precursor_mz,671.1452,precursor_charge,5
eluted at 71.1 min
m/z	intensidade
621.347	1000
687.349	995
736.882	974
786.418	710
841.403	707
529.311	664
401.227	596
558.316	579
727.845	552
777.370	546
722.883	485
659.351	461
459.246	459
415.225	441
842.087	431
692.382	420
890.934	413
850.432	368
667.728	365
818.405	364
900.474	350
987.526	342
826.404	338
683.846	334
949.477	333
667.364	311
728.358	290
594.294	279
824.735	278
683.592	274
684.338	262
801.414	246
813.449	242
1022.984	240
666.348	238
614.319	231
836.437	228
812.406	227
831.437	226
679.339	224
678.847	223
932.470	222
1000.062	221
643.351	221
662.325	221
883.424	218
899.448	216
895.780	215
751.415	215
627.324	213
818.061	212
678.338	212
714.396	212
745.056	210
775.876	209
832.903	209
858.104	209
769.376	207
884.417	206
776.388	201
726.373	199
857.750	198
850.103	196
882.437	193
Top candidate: no reliable match

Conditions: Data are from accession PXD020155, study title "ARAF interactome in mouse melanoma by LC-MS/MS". The specimen is from Mus musculus. Sample conditions: strain: NRAS-mutated mouse melanoma cells; material: cultured melanoma cells; medium: HAM F-12 with 10% fetal bovine serum; extract: anti-ARAF immunoprecipitation, on-bead tryptic digest. Digestion: trypsin. Acquisition: HCD on Q Exactive HF-X.